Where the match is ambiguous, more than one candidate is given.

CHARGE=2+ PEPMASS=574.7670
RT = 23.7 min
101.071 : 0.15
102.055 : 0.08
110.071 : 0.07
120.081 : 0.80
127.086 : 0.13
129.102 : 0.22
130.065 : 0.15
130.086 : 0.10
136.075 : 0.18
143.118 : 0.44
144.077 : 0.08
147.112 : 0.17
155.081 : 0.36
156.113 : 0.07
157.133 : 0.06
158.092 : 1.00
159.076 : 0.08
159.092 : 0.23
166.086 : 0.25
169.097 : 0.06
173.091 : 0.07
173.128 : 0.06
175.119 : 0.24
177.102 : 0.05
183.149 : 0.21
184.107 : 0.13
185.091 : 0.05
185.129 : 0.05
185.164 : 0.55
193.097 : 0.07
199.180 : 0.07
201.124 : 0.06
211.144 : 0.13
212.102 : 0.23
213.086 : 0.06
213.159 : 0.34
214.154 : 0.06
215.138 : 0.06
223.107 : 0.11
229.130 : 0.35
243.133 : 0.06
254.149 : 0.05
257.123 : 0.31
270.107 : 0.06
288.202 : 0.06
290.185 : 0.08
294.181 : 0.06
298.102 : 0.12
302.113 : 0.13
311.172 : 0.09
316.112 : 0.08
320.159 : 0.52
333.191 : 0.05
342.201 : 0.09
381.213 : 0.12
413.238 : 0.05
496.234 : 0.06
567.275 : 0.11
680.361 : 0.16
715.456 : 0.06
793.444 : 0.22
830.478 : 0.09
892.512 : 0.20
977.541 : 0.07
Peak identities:
mz,ion
166.086,y1 +F
223.107,y2 +G
320.159,y3 +P
213.159,b2 +VI
342.201,b3 +E
413.238,b4 +A
185.164,a2
270.107,internal DPG
298.102,internal EAD-H2O
316.112,internal EAD
102.055,Imm-E
120.081,Imm-F
159.092,Imm-W
Best hit: VIEADWDPGF - confident, 99%
Modifications: none; Error: +0.7 ppm; Explained intensity: 31%; Cleavages seen: 6 of 9

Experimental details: Protease: trypsin. Run on Q Exactive HF, fragmented with HCD.